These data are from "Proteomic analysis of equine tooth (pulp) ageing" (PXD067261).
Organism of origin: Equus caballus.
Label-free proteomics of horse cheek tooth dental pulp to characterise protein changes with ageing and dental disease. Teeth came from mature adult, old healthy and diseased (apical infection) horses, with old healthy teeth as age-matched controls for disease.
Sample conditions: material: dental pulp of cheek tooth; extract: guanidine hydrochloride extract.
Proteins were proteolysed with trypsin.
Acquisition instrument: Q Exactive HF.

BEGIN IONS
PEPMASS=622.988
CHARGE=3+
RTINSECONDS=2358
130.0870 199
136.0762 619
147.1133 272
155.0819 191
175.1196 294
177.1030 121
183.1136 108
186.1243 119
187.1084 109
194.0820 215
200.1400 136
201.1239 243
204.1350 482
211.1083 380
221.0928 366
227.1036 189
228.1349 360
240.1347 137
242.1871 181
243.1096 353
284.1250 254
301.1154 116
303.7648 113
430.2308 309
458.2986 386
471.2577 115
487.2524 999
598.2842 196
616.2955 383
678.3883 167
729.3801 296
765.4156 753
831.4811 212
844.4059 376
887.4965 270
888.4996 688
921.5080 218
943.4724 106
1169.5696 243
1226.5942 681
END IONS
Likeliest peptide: VQGDLKGPEVDIEGPEGK
Conf.: 0.99
Formula: C80H131N21O30
Monoisotopic mass: 1865.9371 Da
Matched intensity: 55%
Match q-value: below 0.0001
Residues the ladder does not order: V1-Q2, G3-K6, P8-E9, P15-E16
Peak identities: 130.0870 = y1-NH3+ | 147.1133 = y1+ | 155.0819 = int GP | 186.1243 = y2-H2O+ | 187.1084 = y2-NH3+ | 200.1400 = a2+ | 204.1350 = y2+ | 211.1083 = b2-NH3+ | 227.1036 = int PE | 228.1349 = b2+ | 242.1871 = int LK | 284.1250 = int GPE | 301.1154 = int QGD | 430.2308 = y4+ | 487.2524 = y5+ | 598.2842 = y6-H2O+ | 616.2955 = y6+ | 729.3801 = y7+ | 844.4059 = y8+ | 943.4724 = y9+ | 1169.5696 = y11+ | 1226.5942 = y12+